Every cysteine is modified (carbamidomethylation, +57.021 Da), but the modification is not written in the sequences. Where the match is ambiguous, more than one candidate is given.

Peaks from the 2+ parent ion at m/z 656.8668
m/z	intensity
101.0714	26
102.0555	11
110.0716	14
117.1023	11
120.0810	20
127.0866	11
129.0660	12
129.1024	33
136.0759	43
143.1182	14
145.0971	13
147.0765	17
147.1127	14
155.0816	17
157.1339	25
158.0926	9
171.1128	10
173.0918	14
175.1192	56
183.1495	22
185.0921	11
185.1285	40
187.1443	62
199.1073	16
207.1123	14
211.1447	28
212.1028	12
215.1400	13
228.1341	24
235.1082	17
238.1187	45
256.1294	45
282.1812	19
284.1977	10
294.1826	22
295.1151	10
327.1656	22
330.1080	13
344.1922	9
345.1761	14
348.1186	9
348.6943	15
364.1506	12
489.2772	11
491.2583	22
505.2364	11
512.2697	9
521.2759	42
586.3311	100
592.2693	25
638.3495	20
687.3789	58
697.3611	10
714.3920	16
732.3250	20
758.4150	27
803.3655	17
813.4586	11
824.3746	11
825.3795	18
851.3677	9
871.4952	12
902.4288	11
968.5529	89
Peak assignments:
175.1192: y1 +R
491.2583: y4 +TSQ
687.3789: y6 +PV
344.1922: y6++
758.4150: y7 +A
871.4952: y8 +L
968.5529: y9 +P
173.0918: b2 +AT
345.1761: b4 +TA
158.0926: y1-NH3
155.0816: b2-H2O
256.1294: b3-H2O
327.1656: b4-H2O
145.0971: a2
282.1812: int APL
101.0714: immonium Q
Suggested sequence: ATTAPLAPVTSQR [0.99]
Chemical formula: C56H97N17O19
Share of listed intensity explained: 32%
Bonds covered: 7 of 12
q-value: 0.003
From protein: Probable peroxygenase 3 (PXG3, O22788)
Residues: 9-21
Organism: Arabidopsis thaliana
Precursor neutral mass: 1311.719 Da
Peptide ends: one end was not made by the enzyme

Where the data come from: The sample was obtained from Arabidopsis thaliana. The sample: genotype: FER-GFP transgenic; treatment: FER-GFP pull-down. Digestion enzyme: trypsin. The instrument was Q Exactive Plus, and the fragmentation method was HCD.